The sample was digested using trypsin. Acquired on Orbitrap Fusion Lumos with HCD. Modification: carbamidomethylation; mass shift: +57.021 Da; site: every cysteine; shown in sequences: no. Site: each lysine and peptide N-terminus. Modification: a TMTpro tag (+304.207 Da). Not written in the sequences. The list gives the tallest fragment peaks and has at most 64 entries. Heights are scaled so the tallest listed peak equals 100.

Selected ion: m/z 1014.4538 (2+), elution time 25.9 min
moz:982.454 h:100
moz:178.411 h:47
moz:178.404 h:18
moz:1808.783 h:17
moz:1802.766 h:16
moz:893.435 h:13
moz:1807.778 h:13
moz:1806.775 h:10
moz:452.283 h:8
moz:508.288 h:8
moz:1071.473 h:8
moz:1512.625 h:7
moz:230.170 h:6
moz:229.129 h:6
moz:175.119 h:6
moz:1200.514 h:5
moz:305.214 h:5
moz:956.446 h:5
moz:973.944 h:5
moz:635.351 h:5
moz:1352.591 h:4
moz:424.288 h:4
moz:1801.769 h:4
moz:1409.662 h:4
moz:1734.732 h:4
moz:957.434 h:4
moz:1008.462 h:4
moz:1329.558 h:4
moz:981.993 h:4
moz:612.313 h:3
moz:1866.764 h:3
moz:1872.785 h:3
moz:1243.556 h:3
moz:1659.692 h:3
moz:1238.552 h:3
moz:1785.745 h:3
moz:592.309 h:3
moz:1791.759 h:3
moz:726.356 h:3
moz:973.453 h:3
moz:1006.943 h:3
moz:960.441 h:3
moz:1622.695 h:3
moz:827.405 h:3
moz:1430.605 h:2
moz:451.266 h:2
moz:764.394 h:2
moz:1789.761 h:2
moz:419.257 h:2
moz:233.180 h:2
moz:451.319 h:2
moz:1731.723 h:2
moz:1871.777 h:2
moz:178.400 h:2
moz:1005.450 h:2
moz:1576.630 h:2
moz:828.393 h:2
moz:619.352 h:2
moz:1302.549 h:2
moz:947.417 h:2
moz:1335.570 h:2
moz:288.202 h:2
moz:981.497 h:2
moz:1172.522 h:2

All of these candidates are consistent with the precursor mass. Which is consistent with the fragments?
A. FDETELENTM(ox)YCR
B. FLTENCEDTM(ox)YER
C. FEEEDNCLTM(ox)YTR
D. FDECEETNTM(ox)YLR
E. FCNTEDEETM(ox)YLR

Final answer: E, FCNTEDEETM(ox)YLR.

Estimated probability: 0.99
Ions assigned: y1 175.119; y2 288.202; y3 451.266; y6 828.393; y7 957.434; y10 1302.549; y12 1576.630; b1 452.283; b2 612.313; b3 726.356; b4 827.405; b5 956.446; b6 1071.473; b7 1200.514; b8 1329.558; b9 1430.605; y5-CH4SO 635.351; y6-CH4SO 764.394; y7-CH4SO 893.435; y8-CH4SO 1008.462; y10-CH4SO 1238.552; y11-CH4SO 1352.591; y12-CH4SO 1512.625; a1 424.288; a7 1172.522; precursor-CH4SO++ 982.454; precursor-H2O++ 1005.450; whole tag 305.214